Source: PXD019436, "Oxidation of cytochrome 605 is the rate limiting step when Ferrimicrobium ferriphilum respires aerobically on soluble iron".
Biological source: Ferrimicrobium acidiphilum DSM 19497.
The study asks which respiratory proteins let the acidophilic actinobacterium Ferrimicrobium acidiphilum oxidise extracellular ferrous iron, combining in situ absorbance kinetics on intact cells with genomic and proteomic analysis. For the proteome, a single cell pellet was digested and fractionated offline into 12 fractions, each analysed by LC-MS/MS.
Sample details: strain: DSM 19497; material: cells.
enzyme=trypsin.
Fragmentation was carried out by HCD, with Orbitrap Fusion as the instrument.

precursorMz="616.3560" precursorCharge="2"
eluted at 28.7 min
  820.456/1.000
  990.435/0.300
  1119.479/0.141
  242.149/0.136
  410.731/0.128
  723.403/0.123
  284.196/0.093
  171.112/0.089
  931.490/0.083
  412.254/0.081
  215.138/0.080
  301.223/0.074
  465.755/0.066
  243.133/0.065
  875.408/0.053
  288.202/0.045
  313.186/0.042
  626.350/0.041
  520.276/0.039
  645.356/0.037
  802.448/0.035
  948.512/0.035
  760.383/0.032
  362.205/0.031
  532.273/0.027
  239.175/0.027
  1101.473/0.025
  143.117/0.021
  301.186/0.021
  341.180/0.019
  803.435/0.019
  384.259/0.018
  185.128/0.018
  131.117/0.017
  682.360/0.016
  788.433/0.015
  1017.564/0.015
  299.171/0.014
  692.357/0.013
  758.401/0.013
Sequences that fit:
- VALQPPPLDGPK (prob. 99%)
Modifications: none
Calculated monoisotopic mass: 1230.6972 Da
Precursor error: +0.2 ppm
Intensity explained: 67%
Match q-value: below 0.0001
Protein: L-2,4-diaminobutyrate decarboxylase (ddc, A0A0D8FQK6)
Protein's organism: Ferrimicrobium acidiphilum
Residues the ladder does not order: V1-A2, P7-D9, G10-K12
Fragment annotation: 143.117 = a2 | 171.112 = b2 | 185.128 = internal AL | 242.149 = internal LQ | 284.196 = b3 | 301.186 = y3 | 313.186 = internal ALQ | 362.205 = y7^2 | 384.259 = a4 | 410.731 = y8^2 | 412.254 = b4 | 465.755 = y9-H2O^2 | 520.276 = internal PPPLD | 626.350 = y6 | 723.403 = y7 | 802.448 = y8-H2O | 803.435 = y8-NH3 | 820.456 = y8 | 931.490 = y9-NH3 | 948.512 = y9
Probably mixed in: IEDDDLEDLR (2+), giving 243.133 = b2 | 288.202 = y2 | 532.273 = y4 | 645.356 = y5 | 760.383 = y6 | 875.408 = y7 | 990.435 = y8 | 1119.479 = y9